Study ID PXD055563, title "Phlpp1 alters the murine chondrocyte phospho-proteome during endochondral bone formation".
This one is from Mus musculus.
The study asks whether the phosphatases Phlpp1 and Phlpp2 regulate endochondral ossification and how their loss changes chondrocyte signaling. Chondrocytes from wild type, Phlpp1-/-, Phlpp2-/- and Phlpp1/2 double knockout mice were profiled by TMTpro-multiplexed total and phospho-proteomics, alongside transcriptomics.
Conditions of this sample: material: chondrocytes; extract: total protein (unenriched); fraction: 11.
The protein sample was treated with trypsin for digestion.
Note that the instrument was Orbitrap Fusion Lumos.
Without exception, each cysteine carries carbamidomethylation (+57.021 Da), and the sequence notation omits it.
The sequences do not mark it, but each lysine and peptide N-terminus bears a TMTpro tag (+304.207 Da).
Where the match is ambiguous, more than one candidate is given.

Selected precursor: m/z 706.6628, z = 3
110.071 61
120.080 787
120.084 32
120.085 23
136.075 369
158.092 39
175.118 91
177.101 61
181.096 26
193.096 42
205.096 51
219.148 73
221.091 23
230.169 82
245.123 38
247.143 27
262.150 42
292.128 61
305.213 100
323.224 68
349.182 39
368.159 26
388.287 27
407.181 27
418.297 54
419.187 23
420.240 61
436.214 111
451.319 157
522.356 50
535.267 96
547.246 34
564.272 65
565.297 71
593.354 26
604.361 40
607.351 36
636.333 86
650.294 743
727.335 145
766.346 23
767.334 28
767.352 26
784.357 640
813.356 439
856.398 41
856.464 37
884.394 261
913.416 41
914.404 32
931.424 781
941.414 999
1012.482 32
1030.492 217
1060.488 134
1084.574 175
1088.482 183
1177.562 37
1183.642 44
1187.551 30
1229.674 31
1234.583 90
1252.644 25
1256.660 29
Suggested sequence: DDDYAGFVFGYQSSSR, 0.99
Modified residues: only the fixed ones | Monoisotopic mass: 2116.9663 Da | Matched intensity: 85% | Residues the ladder does not order: none
Assigned peaks:
- 120.08: immonium F
- 136.08: immonium Y
- 158.09: y1-NH3
- 175.12: y1
- 177.10: internal GF-CO
- 193.10: internal GY-CO
- 205.10: internal GF
- 219.15: internal FV-CO
- 221.09: internal GY
- 245.12: y2-NH3
- 247.14: internal FV
- 262.15: y2
- 292.13: internal YQ
- 305.21: whole tag
- 349.18: y3
- 368.16: internal FGY
- 419.19: y4-NH3
- 420.24: b1
- 436.21: y4
- 535.27: b2
- 547.25: y5-NH3
- 564.27: y5
- 650.29: b3
- 727.34: y6
- 766.35: y7-H2O
- 767.33: y7-NH3
- 784.36: y7
- 813.36: b4
- 856.40: a5
- 884.39: b5
- 913.42: y8-H2O
- 914.40: y8-NH3
- 931.42: y8
- 941.41: b6
- 1012.48: y9-H2O
- 1030.49: y9
- 1060.49: a7
- 1088.48: b7
- 1177.56: y10
- 1187.55: b8
- 1234.58: y11